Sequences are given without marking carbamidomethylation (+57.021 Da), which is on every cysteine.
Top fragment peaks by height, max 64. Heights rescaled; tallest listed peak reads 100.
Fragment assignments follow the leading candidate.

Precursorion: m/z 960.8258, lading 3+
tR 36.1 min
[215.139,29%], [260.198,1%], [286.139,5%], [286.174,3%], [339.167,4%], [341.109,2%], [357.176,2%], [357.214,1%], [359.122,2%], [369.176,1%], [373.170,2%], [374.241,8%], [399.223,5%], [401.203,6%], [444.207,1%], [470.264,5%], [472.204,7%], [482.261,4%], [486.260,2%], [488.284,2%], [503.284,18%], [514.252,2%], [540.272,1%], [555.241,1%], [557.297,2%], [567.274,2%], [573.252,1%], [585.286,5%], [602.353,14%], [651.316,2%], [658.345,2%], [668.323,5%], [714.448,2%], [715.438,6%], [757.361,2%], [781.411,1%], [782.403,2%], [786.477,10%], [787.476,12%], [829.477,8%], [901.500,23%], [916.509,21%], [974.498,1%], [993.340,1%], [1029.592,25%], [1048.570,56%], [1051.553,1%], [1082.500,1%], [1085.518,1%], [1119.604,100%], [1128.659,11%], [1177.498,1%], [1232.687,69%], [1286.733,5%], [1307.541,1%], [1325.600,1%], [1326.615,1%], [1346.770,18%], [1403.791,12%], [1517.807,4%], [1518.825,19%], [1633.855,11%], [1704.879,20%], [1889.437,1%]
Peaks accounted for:
ion	m/z
y4	488.28
y6	714.45
y7	829.48
y8	916.51
y9	1029.59
y10	1128.66
y12	1286.73
b3	286.14
b14	1325.60
b4-H2O	369.18
b5-H2O	482.26
b14 13C	1326.62
Top hit: VGETLYYGAGAGGEPTASAVISDIIEIAR
Certainty: good, 90%
Runners-up: none close
Mods: none
Formula: C127H202N32O44
Calculated mass: 2879.4553 Da
Error: +0.1 ppm
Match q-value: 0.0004
Source protein: Homoserine dehydrogenase (hom, P56429)
Location: 287-315
Organism: Helicobacter pylori

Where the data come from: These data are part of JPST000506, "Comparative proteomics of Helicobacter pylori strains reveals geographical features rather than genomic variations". Recorded for this sample: organism: Helicobacter pylori. The digest was prepared with trypsin.